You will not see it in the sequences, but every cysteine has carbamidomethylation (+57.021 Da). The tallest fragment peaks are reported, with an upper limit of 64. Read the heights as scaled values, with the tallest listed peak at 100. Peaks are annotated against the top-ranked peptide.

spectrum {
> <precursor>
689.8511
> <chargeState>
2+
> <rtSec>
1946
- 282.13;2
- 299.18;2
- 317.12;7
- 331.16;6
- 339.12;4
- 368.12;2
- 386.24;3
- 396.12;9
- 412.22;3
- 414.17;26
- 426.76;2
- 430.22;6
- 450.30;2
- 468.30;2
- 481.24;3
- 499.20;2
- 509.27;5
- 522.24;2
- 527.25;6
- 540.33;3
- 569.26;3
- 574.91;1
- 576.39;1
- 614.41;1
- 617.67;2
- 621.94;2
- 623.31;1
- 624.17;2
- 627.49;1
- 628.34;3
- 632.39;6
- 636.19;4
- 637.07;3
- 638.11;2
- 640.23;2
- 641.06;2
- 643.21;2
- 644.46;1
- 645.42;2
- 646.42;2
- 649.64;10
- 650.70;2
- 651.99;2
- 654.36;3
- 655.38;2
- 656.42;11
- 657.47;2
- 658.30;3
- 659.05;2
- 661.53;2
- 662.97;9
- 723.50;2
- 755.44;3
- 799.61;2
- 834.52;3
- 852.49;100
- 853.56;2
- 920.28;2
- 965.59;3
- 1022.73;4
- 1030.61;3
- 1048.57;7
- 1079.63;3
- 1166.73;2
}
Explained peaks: y_8 at 852.49 | b_5 at 414.17 | y_6 at 656.42 | b_5-H2O at 396.12 | b_11 at 1048.57 | b_6 at 527.25 | y_3 at 331.16 | y_13^2 at 632.39 | b_6-H2O at 509.27 | y_10 at 1022.73 | b_4-H2O at 339.12 | y_8-H2O at 834.52 | a_5 at 386.24 | y_11^2 at 540.33 | y_11 at 1079.63 | b_11-H2O at 1030.61 | y_9 at 965.59 | y_7 at 755.44 | y_5 at 569.26 | y_8^2 at 426.76 | y_6 iso1 at 657.47 | y_12 at 1166.73 | a_6 at 499.20 | y_8 iso1 at 853.56 | y_4 at 468.30
Rank 1: (+27.99)-SPSGGLPVSTHPSK
Confidence: moderate
Alternative assignments: S(+27.99)PSGGLPVSTHPSK - very low
Too few site-determining ions to place the modification firmly.
Source protein: Protein piccolo (Pclo, Q9QYX7) | Residues: 2306-2319 | Neutral mass: 1377.688 Da

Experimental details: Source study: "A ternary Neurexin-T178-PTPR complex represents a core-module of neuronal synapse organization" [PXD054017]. Species listed for the study: Mus musculus and Rattus norvegicus. The sample: material: brain membrane fraction; genotype: NRX3 knockout; treatment: affinity purification with anti-NRX3; method: Orbitrap Elite, CID top10. The protease used was trypsin. The fragmentation method was CID. MS2 resolution: low (0.5 m/z tolerance).